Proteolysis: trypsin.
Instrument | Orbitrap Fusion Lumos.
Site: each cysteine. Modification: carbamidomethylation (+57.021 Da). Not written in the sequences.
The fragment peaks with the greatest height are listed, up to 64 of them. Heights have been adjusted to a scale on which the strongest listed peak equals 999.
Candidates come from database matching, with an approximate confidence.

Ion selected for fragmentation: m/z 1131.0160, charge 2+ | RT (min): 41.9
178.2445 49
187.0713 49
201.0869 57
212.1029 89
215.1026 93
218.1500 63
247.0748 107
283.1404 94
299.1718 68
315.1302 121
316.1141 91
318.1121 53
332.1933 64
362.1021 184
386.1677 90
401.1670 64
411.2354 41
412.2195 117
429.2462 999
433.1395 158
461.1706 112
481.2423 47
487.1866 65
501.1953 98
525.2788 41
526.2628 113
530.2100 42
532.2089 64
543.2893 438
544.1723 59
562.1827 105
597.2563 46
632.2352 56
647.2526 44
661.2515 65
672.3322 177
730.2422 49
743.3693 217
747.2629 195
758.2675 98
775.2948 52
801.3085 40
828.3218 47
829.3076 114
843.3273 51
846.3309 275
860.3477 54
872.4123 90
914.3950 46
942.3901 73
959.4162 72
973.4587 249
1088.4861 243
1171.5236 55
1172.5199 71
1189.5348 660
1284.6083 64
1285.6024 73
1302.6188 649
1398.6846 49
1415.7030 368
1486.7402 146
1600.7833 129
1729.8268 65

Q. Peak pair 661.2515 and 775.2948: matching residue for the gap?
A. Between the peaks lies a gap of 114.0433, matching asparagine (N), for which the residue mass is 114.0429.

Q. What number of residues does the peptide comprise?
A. The peptide is 21 residues long.

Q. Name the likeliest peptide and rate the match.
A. VDMDAENALLTDTEAENPNAK 0.99

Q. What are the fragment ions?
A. y2 = 218.1500, y3 = 332.1933, y4 = 429.2462, y5 = 543.2893, y6 = 672.3322, y7 = 743.3693, y8 = 872.4123, y9 = 973.4587, y10 = 1088.4861, y11 = 1189.5348, y12 = 1302.6188, y13 = 1415.7030, y14 = 1486.7402, y15 = 1600.7833, y16 = 1729.8268, b2 = 215.1026, b4 = 461.1706, b5 = 532.2089, b6 = 661.2515, b7 = 775.2948, b8 = 846.3309, b9 = 959.4162, y4-H2O = 411.2354, y4-NH3 = 412.2195, y5-NH3 = 526.2628, y11-H2O = 1171.5236, y12-H2O = 1284.6083, y12-NH3 = 1285.6024, y13-NH3 = 1398.6846, b7-NH3 = 758.2675, b8-H2O = 828.3218, b8-NH3 = 829.3076, b9-NH3 = 942.3901, DA internal = 187.0713, AE internal = 201.0869, NP internal = 212.1029, DM internal = 247.0748, PNA internal = 283.1404, NAL internal = 299.1718, AEN internal = 315.1302, DAE internal = 316.1141, MDA internal = 318.1121, DMD internal = 362.1021, AENA internal = 386.1677, DMDA internal = 433.1395, y11-H2O M+1 = 1172.5199

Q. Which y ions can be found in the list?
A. y2, y3, y4, y5, y6, y7, y8, y9, y10, y11, y12, y13, y14, y15 and y16.

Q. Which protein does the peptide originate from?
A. Transporter (CTM62_03300, A0A2D3L5V1), residues 194 to 214 (other genes whose proteins hold it: 11).